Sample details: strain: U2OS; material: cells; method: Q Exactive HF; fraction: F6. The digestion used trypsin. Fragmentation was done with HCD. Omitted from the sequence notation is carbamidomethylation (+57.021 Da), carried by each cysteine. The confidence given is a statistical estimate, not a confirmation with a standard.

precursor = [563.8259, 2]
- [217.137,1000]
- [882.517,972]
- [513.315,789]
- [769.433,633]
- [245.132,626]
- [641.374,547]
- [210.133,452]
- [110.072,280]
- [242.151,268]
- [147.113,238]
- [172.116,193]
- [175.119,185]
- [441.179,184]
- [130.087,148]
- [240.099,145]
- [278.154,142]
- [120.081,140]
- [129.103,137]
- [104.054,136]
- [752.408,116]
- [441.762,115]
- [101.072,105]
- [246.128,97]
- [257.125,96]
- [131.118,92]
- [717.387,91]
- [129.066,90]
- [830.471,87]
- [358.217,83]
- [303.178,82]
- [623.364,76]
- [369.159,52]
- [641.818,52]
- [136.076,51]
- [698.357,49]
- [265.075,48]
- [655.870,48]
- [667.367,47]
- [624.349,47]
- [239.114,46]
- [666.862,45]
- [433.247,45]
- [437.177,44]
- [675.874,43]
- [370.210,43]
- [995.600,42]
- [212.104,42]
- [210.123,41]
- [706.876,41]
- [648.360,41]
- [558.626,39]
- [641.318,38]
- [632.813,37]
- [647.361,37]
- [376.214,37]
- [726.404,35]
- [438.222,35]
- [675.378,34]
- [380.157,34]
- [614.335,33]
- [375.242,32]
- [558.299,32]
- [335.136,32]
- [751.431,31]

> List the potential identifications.
MILQQPLQR (prob. 0.99)

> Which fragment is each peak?
175.119 y1 +R, 303.178 y2 +Q, 513.315 y4 +PL, 641.374 y5 +Q, 769.433 y6 +Q, 882.517 y7 +L, 441.762 y7²⁺, 995.600 y8 +I, 245.132 b2 +MI, 358.217 b3 +L, 614.335 b5 +QQ, 624.349 y5-NH3, 752.408 y6-NH3, 433.247 y7-NH3²⁺, 217.137 a2, 242.151 internal-LQ, 257.125 internal-QQ, 370.210 internal-LQQ, 101.072 immonium Q, 104.054 immonium M